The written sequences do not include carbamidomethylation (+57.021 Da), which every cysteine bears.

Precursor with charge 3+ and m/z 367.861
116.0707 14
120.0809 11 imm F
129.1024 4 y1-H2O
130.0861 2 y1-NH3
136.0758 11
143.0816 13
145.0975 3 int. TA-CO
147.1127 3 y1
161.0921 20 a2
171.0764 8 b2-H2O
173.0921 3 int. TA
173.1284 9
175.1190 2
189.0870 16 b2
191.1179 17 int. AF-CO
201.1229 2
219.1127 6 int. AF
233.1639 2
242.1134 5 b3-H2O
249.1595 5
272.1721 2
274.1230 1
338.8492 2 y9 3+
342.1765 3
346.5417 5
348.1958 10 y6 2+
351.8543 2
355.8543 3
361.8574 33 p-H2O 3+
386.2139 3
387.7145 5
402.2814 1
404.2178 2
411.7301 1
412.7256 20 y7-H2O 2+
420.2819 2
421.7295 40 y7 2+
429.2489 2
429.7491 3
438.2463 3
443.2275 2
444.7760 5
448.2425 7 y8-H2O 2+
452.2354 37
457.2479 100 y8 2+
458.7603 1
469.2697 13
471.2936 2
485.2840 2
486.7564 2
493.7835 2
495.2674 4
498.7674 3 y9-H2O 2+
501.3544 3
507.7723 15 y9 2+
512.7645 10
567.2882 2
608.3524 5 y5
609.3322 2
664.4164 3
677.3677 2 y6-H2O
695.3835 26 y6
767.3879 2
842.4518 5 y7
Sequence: STAFSFRASK, 99%
Elemental formula: C49H76N14O15
Monoisotopic mass: 1100.5615 Da
Share of listed intensity explained: 66%

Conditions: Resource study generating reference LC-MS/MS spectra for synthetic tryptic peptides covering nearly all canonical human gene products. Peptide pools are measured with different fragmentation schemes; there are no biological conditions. Conditions of this sample: run type: standard. The technique used to fragment the peptides was HCD. These are synthetic peptides, not a digest.